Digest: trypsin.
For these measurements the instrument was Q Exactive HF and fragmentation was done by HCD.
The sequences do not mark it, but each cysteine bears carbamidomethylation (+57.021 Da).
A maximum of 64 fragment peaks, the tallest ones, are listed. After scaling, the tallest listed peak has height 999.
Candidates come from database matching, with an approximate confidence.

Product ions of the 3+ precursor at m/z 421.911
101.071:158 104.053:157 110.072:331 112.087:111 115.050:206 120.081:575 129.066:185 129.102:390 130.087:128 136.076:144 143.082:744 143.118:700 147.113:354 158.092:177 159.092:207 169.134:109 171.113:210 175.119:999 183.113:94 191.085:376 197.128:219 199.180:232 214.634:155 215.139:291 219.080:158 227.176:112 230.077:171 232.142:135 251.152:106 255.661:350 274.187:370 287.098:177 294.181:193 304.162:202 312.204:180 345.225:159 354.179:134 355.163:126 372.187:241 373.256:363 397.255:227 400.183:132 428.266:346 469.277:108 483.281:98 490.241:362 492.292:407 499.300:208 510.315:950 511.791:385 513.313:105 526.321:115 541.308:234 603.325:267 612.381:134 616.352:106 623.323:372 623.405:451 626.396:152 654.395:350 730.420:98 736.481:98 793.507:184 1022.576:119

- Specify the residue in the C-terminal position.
  Arginine, written R.

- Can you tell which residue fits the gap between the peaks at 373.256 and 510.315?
  The observed gap, 137.059, agrees with the residue mass of histidine (H), 137.059.

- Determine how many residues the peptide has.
  13 amino acid residues.

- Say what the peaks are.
  175.12,y1
274.19,y2
373.26,y3
510.32,y4
255.66,y4++
623.41,y5
312.20,y5++
736.48,y6
793.51,y7
397.26,y7++
483.28,y9++
1022.58,y10
511.79,y10++
129.07,b2
158.09,y1-NH3
101.07,a2
230.08,int(GGD)
287.10,int(GGDG)
110.07,imm. H
112.09,imm. R-NH3

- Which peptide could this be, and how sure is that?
  AGIGGDGLLHVVR
Certainty: confident, 99%

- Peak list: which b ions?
  b2.